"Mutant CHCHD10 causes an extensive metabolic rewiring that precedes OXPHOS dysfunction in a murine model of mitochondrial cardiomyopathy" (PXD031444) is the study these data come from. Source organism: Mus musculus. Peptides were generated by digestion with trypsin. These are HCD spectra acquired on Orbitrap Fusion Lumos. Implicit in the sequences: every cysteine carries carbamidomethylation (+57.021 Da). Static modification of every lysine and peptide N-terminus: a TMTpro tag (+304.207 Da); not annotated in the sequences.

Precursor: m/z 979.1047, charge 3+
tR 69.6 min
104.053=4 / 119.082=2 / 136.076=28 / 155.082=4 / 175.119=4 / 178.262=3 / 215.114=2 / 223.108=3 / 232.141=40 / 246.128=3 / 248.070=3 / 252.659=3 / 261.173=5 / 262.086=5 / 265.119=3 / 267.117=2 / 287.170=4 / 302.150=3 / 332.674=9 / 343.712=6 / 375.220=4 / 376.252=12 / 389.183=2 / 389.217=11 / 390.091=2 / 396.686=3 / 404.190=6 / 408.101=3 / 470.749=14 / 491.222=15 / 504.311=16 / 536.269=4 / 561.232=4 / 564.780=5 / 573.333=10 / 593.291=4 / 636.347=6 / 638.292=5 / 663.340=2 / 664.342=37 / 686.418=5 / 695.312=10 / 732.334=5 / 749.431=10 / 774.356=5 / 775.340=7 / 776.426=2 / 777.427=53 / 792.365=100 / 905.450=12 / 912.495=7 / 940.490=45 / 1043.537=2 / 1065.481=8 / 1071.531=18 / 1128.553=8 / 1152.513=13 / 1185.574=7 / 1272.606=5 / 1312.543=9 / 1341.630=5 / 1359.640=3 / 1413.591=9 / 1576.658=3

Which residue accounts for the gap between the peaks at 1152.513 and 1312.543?
The spacing of 160.030 matches cysteine (C) with carbamidomethylation, whose residue mass is 160.031.

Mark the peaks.
175.119 (y1); 232.141 (y2); 404.190 (y4); 491.222 (y5); 638.292 (y6); 695.312 (y7); 792.365 (y8); 396.686 (y8(2+)); 905.450 (y9); 1065.481 (y10); 1152.513 (y11); 1312.543 (y12); 1413.591 (y13); 1576.658 (y14); 376.252 (b1); 504.311 (b2); 664.342 (b3); 777.427 (b4); 940.490 (b5); 1071.531 (b6); 1128.553 (b7); 1185.574 (b8); 1272.606 (b9); 1359.640 (b10); 215.114 (y2-17); 774.356 (y8-18); 775.340 (y8-17); 1341.630 (b10-18); 636.347 (a3); 749.431 (a4); 912.495 (a5); 1043.537 (a6); 155.082 (int PG); 248.070 (int CS); 262.086 (int TC); 265.119 (int YT); 302.150 (int PGF); 389.183 (int PGFS); 390.091 (int CSC-18); 408.101 (int CSC); 561.232 (int PGFSGD); 104.053 (imm M); 136.076 (imm Y)

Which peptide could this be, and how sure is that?
AQCIYMGGSSYTCSCLPGFSGDGR, 99%

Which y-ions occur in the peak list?
y1, y2, y4, y5, y6, y7, y8, y9, y10, y11, y12, y13 and y14.

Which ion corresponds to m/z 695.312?
The peak at m/z 695.312 is assigned to y7, which represents the last 7 residues (GFSGDGR), charge 1+.

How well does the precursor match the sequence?
The calculated m/z equals 979.0983; accordingly, the error equals +6.6 ppm.